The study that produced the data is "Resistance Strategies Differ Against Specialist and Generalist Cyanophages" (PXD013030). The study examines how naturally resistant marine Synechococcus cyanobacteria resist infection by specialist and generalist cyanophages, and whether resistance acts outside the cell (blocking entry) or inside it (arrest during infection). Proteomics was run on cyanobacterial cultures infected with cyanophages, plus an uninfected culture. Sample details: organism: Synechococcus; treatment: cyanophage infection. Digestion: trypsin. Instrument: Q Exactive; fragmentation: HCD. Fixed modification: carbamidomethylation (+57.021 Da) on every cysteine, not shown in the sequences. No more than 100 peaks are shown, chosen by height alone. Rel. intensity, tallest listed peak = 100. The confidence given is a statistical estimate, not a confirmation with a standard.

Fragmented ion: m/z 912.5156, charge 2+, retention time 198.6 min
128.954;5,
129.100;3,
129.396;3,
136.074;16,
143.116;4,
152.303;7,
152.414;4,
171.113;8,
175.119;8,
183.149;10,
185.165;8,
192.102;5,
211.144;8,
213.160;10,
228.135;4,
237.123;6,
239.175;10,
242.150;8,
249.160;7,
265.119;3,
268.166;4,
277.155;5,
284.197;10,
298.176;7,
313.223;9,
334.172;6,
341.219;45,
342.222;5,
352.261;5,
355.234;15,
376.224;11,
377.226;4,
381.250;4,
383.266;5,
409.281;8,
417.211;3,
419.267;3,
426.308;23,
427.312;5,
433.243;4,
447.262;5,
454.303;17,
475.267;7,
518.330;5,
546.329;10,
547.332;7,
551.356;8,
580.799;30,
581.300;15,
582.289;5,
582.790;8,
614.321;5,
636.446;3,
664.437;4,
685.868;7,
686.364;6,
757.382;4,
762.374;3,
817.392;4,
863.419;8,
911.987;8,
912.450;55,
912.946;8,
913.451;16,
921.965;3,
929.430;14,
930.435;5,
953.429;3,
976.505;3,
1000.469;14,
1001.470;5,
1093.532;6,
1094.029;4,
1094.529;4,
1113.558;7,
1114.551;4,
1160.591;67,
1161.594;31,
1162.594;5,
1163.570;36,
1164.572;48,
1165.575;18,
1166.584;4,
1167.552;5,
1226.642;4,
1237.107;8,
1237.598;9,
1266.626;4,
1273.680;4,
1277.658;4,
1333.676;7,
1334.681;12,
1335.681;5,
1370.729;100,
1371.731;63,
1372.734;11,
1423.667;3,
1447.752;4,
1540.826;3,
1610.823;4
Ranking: {"AVLGLPIPSITTADAAASR": "99%"}
PTMs: none; Precursor mass error: +0.8 ppm; Matched intensity: 49%; Backbone bonds with an ion: 11 of 18; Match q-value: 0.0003; Neutral mass: 1823.017 Da; Residues whose order the peaks leave open: A1-V2, P8-S9, T12-D14, A15-S18
Interpreted peaks: y1 = 175.119; y5 = 475.267; y8 = 762.374; y9 = 863.419; y10 = 976.505; y12 = 1160.591; y12²⁺ = 580.799; y13 = 1273.680; y14 = 1370.729; y14²⁺ = 685.868; y16 = 1540.826; b2 = 171.113; b3 = 284.197; b4 = 341.219; b5 = 454.303; b6 = 551.356; b7 = 664.437; a2 = 143.116; a4 = 313.223; a5 = 426.308; a7 = 636.446; GLP internal = 268.166; IPS internal = 298.176; LGLP internal = 381.250; VLGL internal = 383.266; b4+i = 342.222; a5+i = 427.312; y12²⁺+i = 581.300; y14²⁺+i = 686.364; y12+i = 1161.594; y12+2i = 1162.594; y14+i = 1371.731; y14+2i = 1372.734